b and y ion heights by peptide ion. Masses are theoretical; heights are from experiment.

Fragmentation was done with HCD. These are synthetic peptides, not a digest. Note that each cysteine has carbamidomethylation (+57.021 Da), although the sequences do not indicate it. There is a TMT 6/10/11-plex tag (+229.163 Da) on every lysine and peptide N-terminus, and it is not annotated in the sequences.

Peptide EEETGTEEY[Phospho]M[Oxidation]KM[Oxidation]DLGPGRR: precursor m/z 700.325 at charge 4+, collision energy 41
175.119 28 y1
243.151 21 y4++
271.662 25 y5++
328.204 100 y6++
331.220 8 y2
359.213 20 b1
385.717 5 y7++
388.242 2 y3
425.578 2 y9+++
485.294 7 y4
488.255 33 b2
542.316 10 y5
617.298 38 b3
655.400 9 y6
718.346 17 b4
770.427 2 y7
775.367 24 b5
876.415 12 b6
1005.457 11 b7
1134.500 5 b8

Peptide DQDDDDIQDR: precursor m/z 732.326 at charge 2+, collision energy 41
175.119 96 y1
290.146 9 y2
345.197 39 b1
418.204 9 y3
473.256 13 b2
531.289 79 y4
588.283 29 b3
646.315 37 y5
703.310 24 b4
761.342 23 y6
818.337 30 b5
876.369 19 y7
933.364 100 b6
991.396 5 y8
1046.448 8 b7
1119.455 12 y9
1174.506 3 b8
1289.533 10 b9

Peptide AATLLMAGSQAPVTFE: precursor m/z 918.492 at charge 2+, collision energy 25
295.129 10 y2
372.244 1 b2
396.177 16 y3
473.292 2 b3
586.376 7 b4
592.298 79 y5
663.335 15 y6
699.460 20 b5
791.393 1 y7
830.501 25 b6
901.538 27 b7
935.447 3 y9
958.559 11 b8
1006.484 2 y10
1045.591 11 b9
1173.650 25 b10
1244.687 100 b11
1440.808 13 b13
1541.856 3 b14

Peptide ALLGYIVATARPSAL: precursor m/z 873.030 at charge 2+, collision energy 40
132.102 1 y1
203.139 3 y2
290.171 2 y3
301.207 100 b1
387.224 20 y4
414.291 76 b2
527.375 31 b3
543.325 6 y5
584.397 41 b4
614.362 7 y6
679.922 7 b11++
715.410 4 y7
747.460 54 b5
786.447 8 y8
807.482 2 b14++
860.544 38 b6
885.515 15 y9
959.613 14 b7
998.599 11 y10
1030.650 9 b8
1131.698 3 b9
1161.663 8 y11
1202.735 2 b10
1218.684 34 y12
1331.768 25 y13
1444.852 12 y14

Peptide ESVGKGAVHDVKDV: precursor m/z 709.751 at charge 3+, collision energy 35
359.213 25 b1
446.245 20 b2
471.266 20 y6++
480.300 20 b5++
544.329 64 b7++
590.371 45 y3
593.863 63 b8++
662.393 41 b9++
689.440 73 y4
719.906 100 b10++
769.441 21 b11++
791.969 20 y11++
804.466 39 y5
841.504 14 y12++
885.020 37 y13++
941.525 43 y6
1040.594 16 y7
1168.652 16 y9

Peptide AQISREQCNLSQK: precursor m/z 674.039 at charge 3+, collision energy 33
301.207 34 b1
376.276 62 y1
393.245 15 b5++
429.266 28 b2
457.766 23 b6++
504.334 38 y2
521.796 9 b7++
542.350 28 b3
591.366 100 y3
601.811 15 b8++
618.316 15 y8++
629.382 17 b4
658.833 38 b9++
704.450 28 y4
715.375 34 b10++
739.883 15 y10++
758.891 17 b11++
796.425 17 y11++
818.493 13 y5
822.920 23 b12++
860.454 47 y12++
978.524 11 y6
1106.583 9 y7

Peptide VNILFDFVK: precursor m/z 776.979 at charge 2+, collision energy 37
329.239 61 b1
376.276 100 y1
443.282 83 b2
475.344 26 y2
556.366 69 b3
622.413 79 y3
669.450 64 b4
737.440 33 y4
816.518 24 b5
884.508 51 y5
931.545 81 b6
997.592 44 y6
1078.613 33 b7
1110.676 18 y7
1177.682 19 b8
1224.719 36 y8

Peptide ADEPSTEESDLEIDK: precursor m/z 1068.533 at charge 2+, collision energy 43
301.207 23 b1
376.276 58 y1
416.234 100 b2
491.303 13 y2
545.277 29 b3
604.387 9 y3
642.330 5 b4
729.362 4 b5
733.429 5 y4
830.409 5 b6
846.513 6 y5
959.452 5 b7
1048.572 2 y7
1088.495 3 b8
1290.553 7 b10

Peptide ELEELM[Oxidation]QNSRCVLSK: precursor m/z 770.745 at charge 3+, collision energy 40
359.213 78 b1
376.276 50 y1
463.308 68 y2
472.297 35 b2
496.300 13 y6++
539.816 8 y7++
576.392 60 y3
596.837 5 y8++
601.339 59 b3
660.866 16 y9++
675.460 26 y4
730.382 100 b4
835.491 37 y5
843.466 60 b5
924.463 2 b13++
990.502 9 b6
1078.624 7 y7
1192.667 5 y8
1320.726 6 y9

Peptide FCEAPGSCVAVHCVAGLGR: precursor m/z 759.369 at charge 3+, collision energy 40
175.119 20 y1
232.140 5 y2
345.224 1 y3
377.239 10 b1
402.246 10 y4
435.224 11 y8++
473.283 18 y5
537.269 16 b2
572.352 21 y6
666.312 58 b3
732.382 51 y7
737.349 100 b4
772.863 1 b12++
834.402 2 b5
869.441 38 y8
891.423 14 b6
968.509 17 y9
978.455 13 b7
1039.547 19 y10
1237.554 5 b9
1298.646 1 y12
1308.591 7 b10
1407.660 2 b11
1442.699 2 y14
1539.752 3 y15

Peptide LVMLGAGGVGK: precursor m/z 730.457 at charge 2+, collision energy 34
343.254 83 b1
376.276 15 y1
433.297 47 y2
442.323 90 b2
532.366 9 y3
573.363 82 b3
589.387 20 y4
646.409 47 y5
686.447 65 b4
717.446 27 y6
743.469 31 b5
774.467 100 y7
814.506 26 b6
871.527 12 b7
887.551 46 y8
928.549 11 b8
1018.592 57 y9
1027.617 14 b9
1084.639 4 b10
1117.660 43 y10

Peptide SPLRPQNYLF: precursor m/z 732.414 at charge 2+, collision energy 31
166.086 7 y1
279.170 5 y2
317.202 23 b1
454.779 8 b6++
511.801 9 b7++
527.339 5 b3
593.333 46 b8++
649.875 100 b9++
683.440 8 b4
781.388 7 y6
908.552 4 b6
937.489 2 y7
1022.594 4 b7
1050.573 2 y8
1147.626 49 y9
1185.658 5 b8
1298.742 3 b9

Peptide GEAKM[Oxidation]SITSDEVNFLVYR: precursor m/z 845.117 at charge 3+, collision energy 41
175.119 100 y1
287.192 26 b1
338.182 28 y2
416.234 65 b2
422.768 33 b4++
437.251 19 y3
487.271 35 b3
539.802 7 b6++
596.344 8 b7++
646.868 7 b8++
697.403 23 y5
747.897 18 b10++
811.446 26 y6
812.419 24 b11++
910.515 30 y7
918.974 13 b13++
1039.557 46 y8
1154.584 15 y9
1241.616 12 y10
1342.664 17 y11
1542.780 13 y13

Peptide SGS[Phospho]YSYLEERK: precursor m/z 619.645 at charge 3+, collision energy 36
266.692 40 y2++
317.202 13 b1
331.213 100 y3++
374.224 9 b2
376.276 99 y1
452.277 6 y5++
533.808 15 y6++
577.324 25 y7++
658.856 34 y8++